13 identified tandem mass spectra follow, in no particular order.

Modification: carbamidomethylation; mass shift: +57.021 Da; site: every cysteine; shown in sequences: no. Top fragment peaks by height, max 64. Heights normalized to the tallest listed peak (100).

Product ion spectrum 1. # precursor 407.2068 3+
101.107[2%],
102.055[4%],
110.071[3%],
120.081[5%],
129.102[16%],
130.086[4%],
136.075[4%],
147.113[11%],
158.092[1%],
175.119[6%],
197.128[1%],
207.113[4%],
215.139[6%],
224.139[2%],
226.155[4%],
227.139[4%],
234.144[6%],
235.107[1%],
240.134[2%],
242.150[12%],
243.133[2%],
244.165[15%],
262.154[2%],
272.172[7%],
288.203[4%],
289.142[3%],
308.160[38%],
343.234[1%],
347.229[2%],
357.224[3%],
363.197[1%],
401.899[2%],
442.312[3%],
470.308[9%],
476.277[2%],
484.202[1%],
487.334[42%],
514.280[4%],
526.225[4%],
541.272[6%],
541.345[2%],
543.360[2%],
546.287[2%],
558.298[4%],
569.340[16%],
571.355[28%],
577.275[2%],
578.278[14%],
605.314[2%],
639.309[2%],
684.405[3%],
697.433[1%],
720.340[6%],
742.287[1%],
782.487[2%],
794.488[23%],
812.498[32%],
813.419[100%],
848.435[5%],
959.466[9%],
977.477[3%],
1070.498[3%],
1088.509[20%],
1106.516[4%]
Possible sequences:
1) LEEKDEEISK, probability 99%
Theoretical neutral mass: 1218.5980 Da; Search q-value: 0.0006
Peak assignments:
- Imm-K, 101.107
- Imm-E, 102.055
- y1-H2O, 129.102
- y1-NH3, 130.086
- y1, 147.113
- a2, 215.139
- y2, 234.144
- b2, 243.133
- y3, 347.229
- y5, 605.314
- y6, 720.340
- y7, 848.435
- y8-H2O, 959.466
- y8, 977.477
- y9-H2O, 1088.509
- y9, 1106.516

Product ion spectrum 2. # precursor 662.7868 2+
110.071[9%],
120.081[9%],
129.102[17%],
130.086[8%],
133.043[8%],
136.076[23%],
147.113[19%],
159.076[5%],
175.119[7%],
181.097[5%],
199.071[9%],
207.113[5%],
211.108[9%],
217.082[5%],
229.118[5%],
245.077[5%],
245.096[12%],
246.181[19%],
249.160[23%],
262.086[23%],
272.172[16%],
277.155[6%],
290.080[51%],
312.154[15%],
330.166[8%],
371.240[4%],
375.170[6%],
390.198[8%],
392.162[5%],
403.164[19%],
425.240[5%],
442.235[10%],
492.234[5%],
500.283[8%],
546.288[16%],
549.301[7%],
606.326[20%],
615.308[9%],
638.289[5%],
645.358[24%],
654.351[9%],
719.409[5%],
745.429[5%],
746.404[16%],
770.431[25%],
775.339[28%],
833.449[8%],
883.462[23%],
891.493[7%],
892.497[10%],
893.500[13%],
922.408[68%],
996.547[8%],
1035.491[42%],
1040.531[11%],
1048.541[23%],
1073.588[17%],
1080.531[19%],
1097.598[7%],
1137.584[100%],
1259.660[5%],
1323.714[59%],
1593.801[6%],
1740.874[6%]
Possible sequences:
1) CEIFCDEVPR, probability 99%
Theoretical neutral mass: 1323.5588 Da; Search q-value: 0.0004
Peak assignments:
- Imm-F, 120.081
- a1, 133.043
- y1, 175.119
- a2, 262.086
- y2, 272.172
- b2, 290.080
- y3, 371.240
- a3, 375.170
- b3, 403.164
- y4, 500.283
- y5, 615.308
- y6, 775.339
- y7, 922.408
- y8, 1035.491

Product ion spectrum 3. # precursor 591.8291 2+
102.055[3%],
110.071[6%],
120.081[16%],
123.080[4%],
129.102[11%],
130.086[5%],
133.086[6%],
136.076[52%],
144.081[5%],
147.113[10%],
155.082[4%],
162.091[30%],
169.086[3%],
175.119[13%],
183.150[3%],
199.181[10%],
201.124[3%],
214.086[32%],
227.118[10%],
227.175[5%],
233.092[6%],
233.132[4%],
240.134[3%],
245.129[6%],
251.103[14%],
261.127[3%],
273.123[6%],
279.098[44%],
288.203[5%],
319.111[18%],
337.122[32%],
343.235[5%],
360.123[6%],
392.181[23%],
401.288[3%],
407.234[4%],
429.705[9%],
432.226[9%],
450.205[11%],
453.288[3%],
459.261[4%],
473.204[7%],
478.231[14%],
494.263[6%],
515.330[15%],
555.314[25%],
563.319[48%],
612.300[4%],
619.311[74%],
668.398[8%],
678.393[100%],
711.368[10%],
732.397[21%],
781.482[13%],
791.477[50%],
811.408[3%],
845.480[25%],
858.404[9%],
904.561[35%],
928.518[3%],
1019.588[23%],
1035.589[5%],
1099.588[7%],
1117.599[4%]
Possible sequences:
1) YDLIYNLLR, probability 99%
Theoretical neutral mass: 1181.6445 Da; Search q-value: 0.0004
Peak assignments:
- Imm-Y, 136.076
- y1, 175.119
- a2, 251.103
- b2, 279.098
- y2, 288.203
- b3, 392.181
- y3, 401.288
- y4, 515.330
- y5, 678.393
- y6, 791.477
- y7, 904.561
- y8, 1019.588

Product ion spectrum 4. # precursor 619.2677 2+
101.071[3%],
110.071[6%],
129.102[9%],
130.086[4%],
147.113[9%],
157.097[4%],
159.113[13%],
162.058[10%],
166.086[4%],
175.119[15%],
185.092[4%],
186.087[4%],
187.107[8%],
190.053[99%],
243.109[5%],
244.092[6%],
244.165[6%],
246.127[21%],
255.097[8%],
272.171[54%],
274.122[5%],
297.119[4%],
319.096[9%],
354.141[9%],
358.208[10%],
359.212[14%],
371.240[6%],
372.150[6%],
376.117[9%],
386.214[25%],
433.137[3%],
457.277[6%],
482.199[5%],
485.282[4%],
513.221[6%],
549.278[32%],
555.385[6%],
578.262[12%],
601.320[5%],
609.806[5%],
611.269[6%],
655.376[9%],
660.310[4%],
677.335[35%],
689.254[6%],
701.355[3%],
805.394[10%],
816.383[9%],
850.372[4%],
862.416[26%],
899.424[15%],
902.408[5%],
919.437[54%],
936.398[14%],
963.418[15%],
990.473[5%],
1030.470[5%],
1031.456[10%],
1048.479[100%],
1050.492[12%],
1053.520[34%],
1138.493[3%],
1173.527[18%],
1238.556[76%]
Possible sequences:
1) [+42.0106]-M[+15.9949]EGGQQYNPR, probability 99%
Theoretical neutral mass: 1236.5193 Da; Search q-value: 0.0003
Peak assignments:
- Imm-Q, 101.071
- a1, 162.058
- y1, 175.119
- int. GQ, 186.087
- b1, 190.053
- int. GGQ, 243.109
- int. EGG, 244.092
- b2-CH4SO, 255.097
- y2, 272.171
- b2, 319.096
- int. EGGQ, 372.150
- b3, 376.117
- y3, 386.214
- b4, 433.137
- y4, 549.278
- y5-NH3, 660.310
- y5, 677.335
- b6, 689.254
- y6, 805.394
- y7, 862.416
- y8-NH3, 902.408
- y8, 919.437
- y9-H2O, 1030.470
- y9-NH3, 1031.456
- y9, 1048.479

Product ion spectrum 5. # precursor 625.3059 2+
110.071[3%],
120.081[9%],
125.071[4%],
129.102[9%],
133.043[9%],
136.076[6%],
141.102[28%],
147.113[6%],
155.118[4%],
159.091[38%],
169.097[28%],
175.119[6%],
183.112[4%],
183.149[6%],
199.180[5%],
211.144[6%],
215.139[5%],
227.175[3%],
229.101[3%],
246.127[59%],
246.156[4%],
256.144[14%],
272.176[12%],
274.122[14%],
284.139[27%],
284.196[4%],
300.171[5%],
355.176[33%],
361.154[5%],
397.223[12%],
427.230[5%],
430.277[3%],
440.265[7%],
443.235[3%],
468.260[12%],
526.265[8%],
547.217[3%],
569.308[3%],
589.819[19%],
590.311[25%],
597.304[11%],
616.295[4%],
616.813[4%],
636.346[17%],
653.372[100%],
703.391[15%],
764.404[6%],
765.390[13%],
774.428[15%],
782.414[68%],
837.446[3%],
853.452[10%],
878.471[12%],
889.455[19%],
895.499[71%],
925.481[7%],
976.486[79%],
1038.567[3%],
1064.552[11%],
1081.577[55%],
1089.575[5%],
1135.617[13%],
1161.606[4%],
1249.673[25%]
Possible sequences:
1) CLSDAICALAR, probability 99%
Theoretical neutral mass: 1248.5955 Da; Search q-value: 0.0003
Peak assignments:
- a1, 133.043
- y1, 175.119
- a2, 246.127
- y2, 246.156
- b2, 274.122
- b3, 361.154
- y4, 430.277
- b5, 547.217
- y5, 590.311
- precursor-H2O^2, 616.295
- y6, 703.391
- y7, 774.428
- y8, 889.455
- y9, 976.486
- y10, 1089.575

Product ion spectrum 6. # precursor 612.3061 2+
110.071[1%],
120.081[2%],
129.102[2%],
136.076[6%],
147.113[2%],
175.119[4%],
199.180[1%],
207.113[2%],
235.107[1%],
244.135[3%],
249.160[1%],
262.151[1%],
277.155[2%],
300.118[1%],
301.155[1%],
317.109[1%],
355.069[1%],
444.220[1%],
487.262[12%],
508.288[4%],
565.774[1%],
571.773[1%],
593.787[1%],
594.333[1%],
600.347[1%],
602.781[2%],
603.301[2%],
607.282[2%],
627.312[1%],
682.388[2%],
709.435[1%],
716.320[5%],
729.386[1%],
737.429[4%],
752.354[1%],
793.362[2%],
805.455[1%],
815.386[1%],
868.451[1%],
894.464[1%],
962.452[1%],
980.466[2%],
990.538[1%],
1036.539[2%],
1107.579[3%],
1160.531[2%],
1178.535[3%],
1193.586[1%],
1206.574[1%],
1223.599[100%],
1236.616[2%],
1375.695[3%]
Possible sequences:
1) SRDLEDVFSR, probability 90%
Theoretical neutral mass: 1222.5942 Da; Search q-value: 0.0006
Peak assignments:
- Imm-F, 120.081
- y1, 175.119
- y2, 262.151
- b5^2, 301.155
- y4, 508.288
- precursor-H2O^2, 603.301
- b6, 716.320
- y6, 752.354
- b7, 815.386
- b8, 962.452
- y8, 980.466
- precursor, 1223.599

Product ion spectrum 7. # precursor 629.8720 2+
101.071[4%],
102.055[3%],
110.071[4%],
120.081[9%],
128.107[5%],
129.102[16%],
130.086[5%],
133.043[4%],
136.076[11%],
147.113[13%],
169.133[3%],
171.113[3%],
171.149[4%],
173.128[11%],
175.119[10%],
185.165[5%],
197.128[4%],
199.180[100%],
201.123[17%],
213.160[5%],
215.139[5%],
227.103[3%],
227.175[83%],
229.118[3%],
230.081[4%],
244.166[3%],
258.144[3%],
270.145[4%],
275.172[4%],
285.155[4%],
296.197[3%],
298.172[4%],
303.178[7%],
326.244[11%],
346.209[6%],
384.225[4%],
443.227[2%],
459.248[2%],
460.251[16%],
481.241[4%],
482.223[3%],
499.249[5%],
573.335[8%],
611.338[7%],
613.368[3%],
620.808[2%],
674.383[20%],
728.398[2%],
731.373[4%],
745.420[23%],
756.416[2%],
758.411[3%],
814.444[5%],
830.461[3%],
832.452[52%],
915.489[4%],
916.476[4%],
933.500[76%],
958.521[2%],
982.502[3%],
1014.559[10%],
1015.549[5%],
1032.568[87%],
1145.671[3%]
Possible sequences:
1) LIVTSATLNAQK, probability 99%
Theoretical neutral mass: 1257.7293 Da; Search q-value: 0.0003
Peak assignments:
- Imm-Q, 101.071
- y1-H2O, 129.102
- y1-NH3, 130.086
- y1, 147.113
- int. VT-CO, 173.128
- int. IV-CO, 185.165
- int. TL-H2O, 197.128
- a2, 199.180
- int. VT, 201.123
- int. IV, 213.160
- int. TL, 215.139
- b2, 227.175
- y2-NH3, 258.144
- y2, 275.172
- b3, 326.244
- y3, 346.209
- y4-NH3, 443.227
- y4, 460.251
- y5, 573.335
- y6, 674.383
- y7-NH3, 728.398
- y7, 745.420
- y8-H2O, 814.444
- y8, 832.452
- y9-H2O, 915.489
- y9-NH3, 916.476
- y9, 933.500
- y10-H2O, 1014.559
- y10-NH3, 1015.549
- y10, 1032.568

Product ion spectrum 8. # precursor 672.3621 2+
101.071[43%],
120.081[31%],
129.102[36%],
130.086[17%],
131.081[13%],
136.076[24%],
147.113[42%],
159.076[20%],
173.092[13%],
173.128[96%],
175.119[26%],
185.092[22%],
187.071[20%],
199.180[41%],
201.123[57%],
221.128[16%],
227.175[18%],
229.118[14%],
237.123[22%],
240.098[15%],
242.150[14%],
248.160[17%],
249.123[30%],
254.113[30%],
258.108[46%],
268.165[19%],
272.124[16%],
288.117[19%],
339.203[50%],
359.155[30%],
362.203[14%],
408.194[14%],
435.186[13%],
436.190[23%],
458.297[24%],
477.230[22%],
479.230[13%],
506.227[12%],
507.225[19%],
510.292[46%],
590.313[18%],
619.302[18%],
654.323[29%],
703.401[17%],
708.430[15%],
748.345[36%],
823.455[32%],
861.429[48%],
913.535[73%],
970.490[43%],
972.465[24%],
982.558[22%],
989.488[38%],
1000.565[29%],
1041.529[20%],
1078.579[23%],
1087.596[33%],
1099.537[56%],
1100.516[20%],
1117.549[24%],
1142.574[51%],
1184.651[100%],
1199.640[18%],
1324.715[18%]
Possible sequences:
1) LLQQLEEQSQK, probability 99%
Theoretical neutral mass: 1342.7092 Da; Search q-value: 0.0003
Peak assignments:
- Imm-Q, 101.071
- y1-H2O, 129.102
- y1-NH3, 130.086
- y1, 147.113
- a2, 199.180
- b2, 227.175
- y3, 362.203
- y5, 619.302
- y6, 748.345
- y7, 861.429
- y8-NH3, 972.465
- y8, 989.488
- y9-H2O, 1099.537
- y9-NH3, 1100.516
- y9, 1117.549

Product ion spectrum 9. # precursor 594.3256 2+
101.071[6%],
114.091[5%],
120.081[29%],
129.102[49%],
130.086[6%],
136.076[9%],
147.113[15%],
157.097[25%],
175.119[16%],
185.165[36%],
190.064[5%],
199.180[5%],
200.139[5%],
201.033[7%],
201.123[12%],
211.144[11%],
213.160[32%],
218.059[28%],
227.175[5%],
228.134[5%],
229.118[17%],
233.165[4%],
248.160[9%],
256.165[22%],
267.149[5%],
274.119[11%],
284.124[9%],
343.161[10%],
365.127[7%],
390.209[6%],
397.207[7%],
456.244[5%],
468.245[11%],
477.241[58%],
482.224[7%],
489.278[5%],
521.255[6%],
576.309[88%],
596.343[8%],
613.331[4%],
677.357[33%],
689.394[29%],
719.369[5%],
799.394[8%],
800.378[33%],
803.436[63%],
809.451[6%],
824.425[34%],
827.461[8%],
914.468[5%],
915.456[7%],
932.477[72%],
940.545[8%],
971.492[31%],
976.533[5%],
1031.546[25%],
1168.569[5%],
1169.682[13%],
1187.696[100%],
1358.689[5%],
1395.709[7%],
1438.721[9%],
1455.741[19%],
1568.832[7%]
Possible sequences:
1) GVVENLVSNTR, probability 90%
Theoretical neutral mass: 1186.6306 Da; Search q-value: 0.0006
Peak assignments:
- a2, 129.102
- b2, 157.097
- y1, 175.119
- int. LV-CO, 185.165
- int. NL-CO, 200.139
- int. VE-CO, 201.123
- int. LV, 213.160
- int. NL, 228.134
- int. VE, 229.118
- b3, 256.165
- int. VEN, 343.161
- y3, 390.209
- int. VENL, 456.244
- y4, 477.241
- b5-NH3, 482.224
- y5, 576.309
- y6, 689.394
- y7, 803.436
- y8-H2O, 914.468
- y8-NH3, 915.456
- y8, 932.477
- y9, 1031.546

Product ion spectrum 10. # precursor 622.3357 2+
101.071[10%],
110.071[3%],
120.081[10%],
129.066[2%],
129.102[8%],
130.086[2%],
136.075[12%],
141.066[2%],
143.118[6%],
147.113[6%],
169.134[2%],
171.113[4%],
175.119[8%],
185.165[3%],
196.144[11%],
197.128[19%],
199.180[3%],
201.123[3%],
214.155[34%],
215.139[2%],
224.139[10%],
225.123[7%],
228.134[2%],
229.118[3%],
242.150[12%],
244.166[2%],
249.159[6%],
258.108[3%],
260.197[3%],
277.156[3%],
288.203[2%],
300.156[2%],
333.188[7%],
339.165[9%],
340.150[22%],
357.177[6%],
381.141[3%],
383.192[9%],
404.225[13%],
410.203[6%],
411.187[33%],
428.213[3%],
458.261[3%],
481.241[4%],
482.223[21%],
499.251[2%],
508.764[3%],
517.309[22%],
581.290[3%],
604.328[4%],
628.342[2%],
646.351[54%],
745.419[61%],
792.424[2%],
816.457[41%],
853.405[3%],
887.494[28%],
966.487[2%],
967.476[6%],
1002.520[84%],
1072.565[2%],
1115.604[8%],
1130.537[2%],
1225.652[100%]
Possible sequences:
1) QLDAAVELAASR, probability 99%
Theoretical neutral mass: 1242.6568 Da; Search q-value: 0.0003
Peak assignments:
- a1, 101.071
- int. AV-CO, 143.118
- int. AV, 171.113
- y1, 175.119
- int. LD-CO, 201.123
- a2, 214.155
- b2-H2O, 224.139
- b2-NH3, 225.123
- int. LD, 229.118
- b2, 242.150
- int. DAA, 258.108
- int. LDA, 300.156
- y3, 333.188
- b3-H2O, 339.165
- b3-NH3, 340.150
- b3, 357.177
- y4, 404.225
- b4-H2O, 410.203
- b4-NH3, 411.187
- b4, 428.213
- b5-H2O, 481.241
- b5-NH3, 482.223
- b5, 499.251
- y5, 517.309
- b6-NH3, 581.290
- y6-H2O, 628.342
- y6, 646.351
- y7, 745.419
- y8, 816.457
- y9, 887.494
- y10, 1002.520
- y11, 1115.604

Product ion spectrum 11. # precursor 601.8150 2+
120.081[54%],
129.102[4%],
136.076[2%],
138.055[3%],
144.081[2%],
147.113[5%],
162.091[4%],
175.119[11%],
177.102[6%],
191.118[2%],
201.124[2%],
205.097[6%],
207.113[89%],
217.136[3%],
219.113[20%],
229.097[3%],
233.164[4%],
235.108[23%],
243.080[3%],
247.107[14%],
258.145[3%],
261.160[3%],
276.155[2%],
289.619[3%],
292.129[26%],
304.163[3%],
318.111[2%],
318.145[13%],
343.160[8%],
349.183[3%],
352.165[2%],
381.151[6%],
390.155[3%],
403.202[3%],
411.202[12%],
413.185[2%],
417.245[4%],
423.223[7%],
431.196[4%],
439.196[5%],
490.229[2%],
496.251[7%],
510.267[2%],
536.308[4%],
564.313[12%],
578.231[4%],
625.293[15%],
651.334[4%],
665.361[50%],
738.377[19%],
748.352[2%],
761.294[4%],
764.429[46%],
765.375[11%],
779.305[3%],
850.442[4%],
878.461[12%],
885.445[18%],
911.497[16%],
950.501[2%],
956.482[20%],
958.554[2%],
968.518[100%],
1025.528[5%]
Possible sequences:
1) SFGFVTFLER, probability 99%
Theoretical neutral mass: 1201.6132 Da; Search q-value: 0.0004
Peak assignments:
- Imm-F, 120.081
- y1, 175.119
- int. FG-CO, 177.102
- int. VT, 201.124
- int. FG, 205.097
- a2, 207.113
- int. FL-CO, 233.164
- b2, 235.108
- int. FL, 261.160
- b3, 292.129
- y2, 304.163
- int. FGF, 352.165
- a4, 411.202
- y3, 417.245
- b4, 439.196
- y4, 564.313
- y5, 665.361
- y6, 764.429
- y7, 911.497
- y8-H2O, 950.501
- y8, 968.518

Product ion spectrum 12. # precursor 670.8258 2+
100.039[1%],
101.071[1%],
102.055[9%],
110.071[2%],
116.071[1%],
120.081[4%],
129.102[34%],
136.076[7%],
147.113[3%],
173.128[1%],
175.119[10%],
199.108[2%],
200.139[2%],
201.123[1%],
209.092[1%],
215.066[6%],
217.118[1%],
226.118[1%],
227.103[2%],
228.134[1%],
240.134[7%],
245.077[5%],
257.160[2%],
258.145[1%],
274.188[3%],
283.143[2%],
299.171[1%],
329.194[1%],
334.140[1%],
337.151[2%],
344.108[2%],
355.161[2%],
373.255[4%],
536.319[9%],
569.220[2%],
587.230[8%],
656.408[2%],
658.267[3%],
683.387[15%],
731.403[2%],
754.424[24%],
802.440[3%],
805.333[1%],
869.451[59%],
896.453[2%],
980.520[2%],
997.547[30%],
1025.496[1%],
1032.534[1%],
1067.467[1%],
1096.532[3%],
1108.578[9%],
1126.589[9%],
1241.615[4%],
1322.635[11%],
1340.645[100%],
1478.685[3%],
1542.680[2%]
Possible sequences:
1) [+42.0106]-GDEKDAFYVVR, probability 99%
Theoretical neutral mass: 1339.6408 Da; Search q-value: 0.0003
Peak assignments:
- b1, 100.039
- Imm-E, 102.055
- Imm-F, 120.081
- Imm-Y, 136.076
- y1, 175.119
- b2, 215.066
- int. EK-H2O, 240.134
- int. DE, 245.077
- y2-NH3, 257.160
- int. EK, 258.145
- y2, 274.188
- int. DAF, 334.140
- b3, 344.108
- y3, 373.255
- y4, 536.319
- b5-H2O, 569.220
- b5, 587.230
- b6, 658.267
- y5, 683.387
- y6, 754.424
- b7, 805.333
- y7, 869.451
- y8-NH3, 980.520
- y8, 997.547
- b9, 1067.467
- y9-H2O, 1108.578
- y9, 1126.589
- y10, 1241.615
- precursor, 1340.645

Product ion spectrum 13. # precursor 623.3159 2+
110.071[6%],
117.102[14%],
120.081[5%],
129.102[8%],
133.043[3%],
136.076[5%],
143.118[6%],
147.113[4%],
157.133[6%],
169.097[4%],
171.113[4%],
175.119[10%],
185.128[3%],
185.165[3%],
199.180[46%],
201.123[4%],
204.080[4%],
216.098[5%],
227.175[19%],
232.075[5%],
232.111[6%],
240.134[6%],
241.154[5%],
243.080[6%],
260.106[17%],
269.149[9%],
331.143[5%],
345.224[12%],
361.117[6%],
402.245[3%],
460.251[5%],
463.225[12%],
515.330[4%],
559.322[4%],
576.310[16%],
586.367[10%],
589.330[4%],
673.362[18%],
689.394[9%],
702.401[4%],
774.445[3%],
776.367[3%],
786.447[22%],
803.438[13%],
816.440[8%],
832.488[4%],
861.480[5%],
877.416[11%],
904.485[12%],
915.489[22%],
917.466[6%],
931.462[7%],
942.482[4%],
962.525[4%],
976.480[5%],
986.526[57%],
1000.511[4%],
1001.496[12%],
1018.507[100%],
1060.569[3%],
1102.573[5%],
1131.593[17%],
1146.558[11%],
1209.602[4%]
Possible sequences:
1) VCAELNVDGLR, probability 99%
Theoretical neutral mass: 1244.6183 Da; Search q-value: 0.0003
Peak assignments:
- Imm-C(cam), 133.043
- y1, 175.119
- a2, 232.111
- b2, 260.106
- b3, 331.143
- y3, 345.224
- int. CAE, 361.117
- y4, 460.251
- y5, 559.322
- y6, 673.362
- y7, 786.447
- y8, 915.489
- y9, 986.526
- y10, 1146.558

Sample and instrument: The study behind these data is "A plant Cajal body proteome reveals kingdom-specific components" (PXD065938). The analysed material came from Nicotiana benthamiana. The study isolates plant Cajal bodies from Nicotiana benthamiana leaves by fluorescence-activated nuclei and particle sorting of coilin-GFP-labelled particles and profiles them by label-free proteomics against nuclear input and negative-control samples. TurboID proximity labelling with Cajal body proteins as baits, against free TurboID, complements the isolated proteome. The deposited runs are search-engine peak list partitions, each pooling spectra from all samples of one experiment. Formaldehyde-fixed leaves; FANS then FAPS of CoilinA-GFP particles, ultracentrifugation; or TurboID biotin labelling with streptavidin enrichment. SDS-PAGE in-gel digestion, C18 StageTips; nanoLC-MS/MS on Exploris 480 (top20 HCD) or Q Exactive HF (top7). The peptides result from digestion with trypsin. Fragments with a clear isotope pattern were recalculated as singly charged ions.